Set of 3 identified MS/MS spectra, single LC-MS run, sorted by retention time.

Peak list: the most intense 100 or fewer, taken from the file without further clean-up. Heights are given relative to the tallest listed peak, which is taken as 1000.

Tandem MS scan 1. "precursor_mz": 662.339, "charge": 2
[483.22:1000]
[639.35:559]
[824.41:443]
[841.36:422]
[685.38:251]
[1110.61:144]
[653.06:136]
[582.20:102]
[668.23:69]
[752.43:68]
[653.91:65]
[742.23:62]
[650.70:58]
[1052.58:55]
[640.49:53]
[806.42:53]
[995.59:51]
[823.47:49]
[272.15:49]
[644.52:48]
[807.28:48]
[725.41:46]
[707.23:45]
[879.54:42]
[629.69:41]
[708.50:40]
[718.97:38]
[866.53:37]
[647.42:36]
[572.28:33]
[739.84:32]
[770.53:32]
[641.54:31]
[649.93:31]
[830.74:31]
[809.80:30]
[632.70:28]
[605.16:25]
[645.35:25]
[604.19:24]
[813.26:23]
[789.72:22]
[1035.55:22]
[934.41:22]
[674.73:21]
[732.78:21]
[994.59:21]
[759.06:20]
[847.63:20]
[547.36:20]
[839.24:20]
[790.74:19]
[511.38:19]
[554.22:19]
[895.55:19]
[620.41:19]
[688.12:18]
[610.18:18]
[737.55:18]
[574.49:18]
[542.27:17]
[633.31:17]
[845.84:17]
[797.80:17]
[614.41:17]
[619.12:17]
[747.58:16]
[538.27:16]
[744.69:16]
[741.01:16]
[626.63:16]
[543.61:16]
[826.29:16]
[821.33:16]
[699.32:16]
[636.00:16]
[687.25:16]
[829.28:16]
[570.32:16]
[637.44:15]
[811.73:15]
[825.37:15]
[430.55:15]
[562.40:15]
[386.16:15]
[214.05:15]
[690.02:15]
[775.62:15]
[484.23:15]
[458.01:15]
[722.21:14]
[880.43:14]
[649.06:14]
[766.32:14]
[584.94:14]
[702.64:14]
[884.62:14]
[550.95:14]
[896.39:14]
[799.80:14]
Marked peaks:
mz,ion
272.15,y2 +PR
483.22,y4 +PN
582.20,y5 +V
639.35,y6 +G
752.43,y7 +I
866.53,y8 +N
995.59,y9 +E
1110.61,y10 +D
572.28,b5
685.38,b6 +I
742.23,b7 +G
841.36,b8 +V
1052.58,b10 +PN
668.23,b6-NH3
725.41,b7-NH3
823.47,b8-H2O
824.41,b8-NH3
1035.55,b10-NH3
653.06,p-H2O 2+
484.23,y4 M+1
640.49,y6 M+1
825.37,b8-NH3 M+1
Putative peptide: NVDENIGVPNPR [secure]

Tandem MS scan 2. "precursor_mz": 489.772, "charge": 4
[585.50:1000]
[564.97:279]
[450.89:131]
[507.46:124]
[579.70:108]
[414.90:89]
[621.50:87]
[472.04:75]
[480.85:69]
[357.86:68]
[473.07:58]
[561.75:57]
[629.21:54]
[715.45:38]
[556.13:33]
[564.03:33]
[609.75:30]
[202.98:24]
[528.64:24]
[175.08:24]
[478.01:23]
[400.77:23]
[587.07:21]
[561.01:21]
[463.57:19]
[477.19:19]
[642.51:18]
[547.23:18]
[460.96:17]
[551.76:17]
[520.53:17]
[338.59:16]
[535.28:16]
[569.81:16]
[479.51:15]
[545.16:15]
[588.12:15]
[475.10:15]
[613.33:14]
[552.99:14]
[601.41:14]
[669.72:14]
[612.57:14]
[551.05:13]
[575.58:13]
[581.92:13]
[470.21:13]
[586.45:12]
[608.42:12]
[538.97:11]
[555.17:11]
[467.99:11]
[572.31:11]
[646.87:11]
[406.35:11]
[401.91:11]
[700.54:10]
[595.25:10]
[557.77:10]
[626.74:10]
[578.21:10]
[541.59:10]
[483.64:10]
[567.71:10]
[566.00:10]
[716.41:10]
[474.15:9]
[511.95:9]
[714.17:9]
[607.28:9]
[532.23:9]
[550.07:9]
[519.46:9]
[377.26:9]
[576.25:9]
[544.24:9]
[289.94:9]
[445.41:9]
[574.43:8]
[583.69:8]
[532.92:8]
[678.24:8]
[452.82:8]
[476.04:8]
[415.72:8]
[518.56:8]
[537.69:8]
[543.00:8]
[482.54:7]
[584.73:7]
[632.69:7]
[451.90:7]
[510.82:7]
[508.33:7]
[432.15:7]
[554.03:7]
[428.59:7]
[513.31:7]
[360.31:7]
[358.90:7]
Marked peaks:
mz,ion
450.89,y8 2+
507.46,y9 2+ +L
564.97,y10 2+ +D
621.50,y11 2+ +I
561.75,y15 3+
585.50,y16 3+ +A
202.98,b2 +AM
715.45,b7
528.64,b10 2+ +IDL
414.90,b8 2+ or y11 3+
579.70,y16-H2O 3+ or y16-NH3 3+
716.41,b7 M+1
Putative peptide: AMAKQANIDLADLKIQGR [secure]

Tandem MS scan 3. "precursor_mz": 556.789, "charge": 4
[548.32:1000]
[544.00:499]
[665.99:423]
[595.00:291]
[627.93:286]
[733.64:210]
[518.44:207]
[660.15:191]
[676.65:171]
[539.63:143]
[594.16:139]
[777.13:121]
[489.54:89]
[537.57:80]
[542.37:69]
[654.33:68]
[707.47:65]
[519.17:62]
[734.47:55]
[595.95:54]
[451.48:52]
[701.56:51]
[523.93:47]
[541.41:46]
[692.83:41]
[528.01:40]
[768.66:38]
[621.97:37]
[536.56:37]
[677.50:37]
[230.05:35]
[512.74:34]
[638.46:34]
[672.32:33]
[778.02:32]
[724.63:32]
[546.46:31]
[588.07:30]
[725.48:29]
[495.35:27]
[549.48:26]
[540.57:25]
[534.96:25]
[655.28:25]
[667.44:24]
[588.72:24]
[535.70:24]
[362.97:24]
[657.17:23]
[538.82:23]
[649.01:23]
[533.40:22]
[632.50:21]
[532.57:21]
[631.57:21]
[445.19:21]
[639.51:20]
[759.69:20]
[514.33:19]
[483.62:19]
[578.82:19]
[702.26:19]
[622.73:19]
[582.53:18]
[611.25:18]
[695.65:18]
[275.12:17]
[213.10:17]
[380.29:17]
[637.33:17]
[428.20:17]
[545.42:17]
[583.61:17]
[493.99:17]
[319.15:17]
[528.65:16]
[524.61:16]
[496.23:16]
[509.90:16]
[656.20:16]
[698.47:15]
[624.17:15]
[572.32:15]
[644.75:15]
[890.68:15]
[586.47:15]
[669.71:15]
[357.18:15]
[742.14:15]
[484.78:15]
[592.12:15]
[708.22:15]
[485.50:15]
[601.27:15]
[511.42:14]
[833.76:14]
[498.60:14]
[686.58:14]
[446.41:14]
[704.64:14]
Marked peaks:
mz,ion
632.50,y5
595.00,y10 2+
676.65,y11 2+ +Y
733.64,y12 2+ +N
489.54,y12 3+
777.13,y13 2+ +S
594.16,y15 3+ +NL
627.93,y16 3+ +T
665.99,y17 3+ +N
230.05,b2 +DN
445.19,b4 +NT
672.32,b6 +NL
654.33,b6-H2O
518.44,y13 3+ or b9 2+
Putative peptide: DNNTNLSNYSDKIIM[Oxidation]IKPK [secure]

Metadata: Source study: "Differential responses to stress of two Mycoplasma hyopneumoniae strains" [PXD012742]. Organisms in this study: Mesomycoplasma hyopneumoniae J and Mesomycoplasma hyopneumoniae 7448. Protein extracts TCA-acetone precipitated, urea solubilised, reduced, alkylated, trypsin digested, HLB desalted; nanoLC on PepMap C18 with Orbitrap Elite data-dependent top-15 MS/MS, two technical replicates per biological replicate. Sample conditions: strain: 7448; treatment: control (no stress). Digestion of the proteins employed trypsin. Data were collected with CID fragmentation on LTQ Orbitrap Elite. Expect fragment mass errors of up to 0.5 m/z.